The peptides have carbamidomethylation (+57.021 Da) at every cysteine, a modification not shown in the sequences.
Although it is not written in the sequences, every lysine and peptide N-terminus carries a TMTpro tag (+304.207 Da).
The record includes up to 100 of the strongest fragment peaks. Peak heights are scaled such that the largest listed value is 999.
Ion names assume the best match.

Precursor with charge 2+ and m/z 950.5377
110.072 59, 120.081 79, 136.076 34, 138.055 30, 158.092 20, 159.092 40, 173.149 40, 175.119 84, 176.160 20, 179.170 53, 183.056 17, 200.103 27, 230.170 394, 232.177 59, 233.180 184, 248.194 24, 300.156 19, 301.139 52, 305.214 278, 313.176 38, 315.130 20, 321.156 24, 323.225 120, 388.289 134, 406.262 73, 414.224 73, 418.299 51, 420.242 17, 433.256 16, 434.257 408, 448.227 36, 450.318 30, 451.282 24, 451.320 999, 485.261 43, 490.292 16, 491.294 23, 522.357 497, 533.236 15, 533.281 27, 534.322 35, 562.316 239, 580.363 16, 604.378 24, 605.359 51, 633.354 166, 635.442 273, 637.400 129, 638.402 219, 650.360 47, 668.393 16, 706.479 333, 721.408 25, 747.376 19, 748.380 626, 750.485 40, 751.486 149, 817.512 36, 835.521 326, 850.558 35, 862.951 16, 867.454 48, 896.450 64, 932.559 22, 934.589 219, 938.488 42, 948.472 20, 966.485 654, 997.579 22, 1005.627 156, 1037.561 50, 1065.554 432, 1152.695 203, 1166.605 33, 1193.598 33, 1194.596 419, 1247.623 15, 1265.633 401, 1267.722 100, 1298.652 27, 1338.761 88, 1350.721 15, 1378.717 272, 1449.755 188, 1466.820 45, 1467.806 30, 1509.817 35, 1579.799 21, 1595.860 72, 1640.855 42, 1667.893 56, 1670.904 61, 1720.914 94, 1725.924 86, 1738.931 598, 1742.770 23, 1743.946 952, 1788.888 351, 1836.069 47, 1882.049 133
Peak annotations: 451.320 [y1 +K] | 522.357 [y2 +A] | 635.442 [y3 +L] | 706.479 [y4 +A] | 835.521 [y5 +E] | 934.589 [y6 +V] | 1005.627 [y7 +A] | 1152.695 [y8 +F] | 1267.722 [y9 +D] | 1338.761 [y10 +A] | 1466.820 [y11 +Q] | 434.257 [b1 +E] | 562.316 [b2 +Q] | 633.354 [b3 +A] | 748.380 [b4 +D] | 966.485 [b6 +FA] | 1065.554 [b7 +V] | 1194.596 [b8 +E] | 1265.633 [b9 +A] | 1378.717 [b10 +L] | 1449.755 [b11 +A] | 817.512 [y5-18] | 948.472 [b6-18] | 1247.623 [b9-18] | 406.262 [a1] | 534.322 [a2] | 605.359 [a3] | 938.488 [a6] | 1037.561 [a7] | 1166.605 [a8] | 1350.721 [a10] | 200.103 [internal QA] | 300.156 [internal AVE] | 315.130 [internal QAD] | 120.081 [Imm-F] | 305.214 [intact tag]
Rank 1: EQADFAVEALAK
Assignment confidence: 0.99
PTMs: only the fixed ones | Error: +0.5 ppm | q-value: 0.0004

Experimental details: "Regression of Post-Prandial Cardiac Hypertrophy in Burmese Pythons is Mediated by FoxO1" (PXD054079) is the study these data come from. The origin of the sample is Python bivittatus. Sample conditions: material: heart ventricle tissue; mixed: pooled feeding timepoints (TMT multiplex). Enzyme: trypsin. What were the spectra measured on? Q Exactive HF-X. Where isotope peaks gave a fragment's charge, it was converted to its singly charged m/z.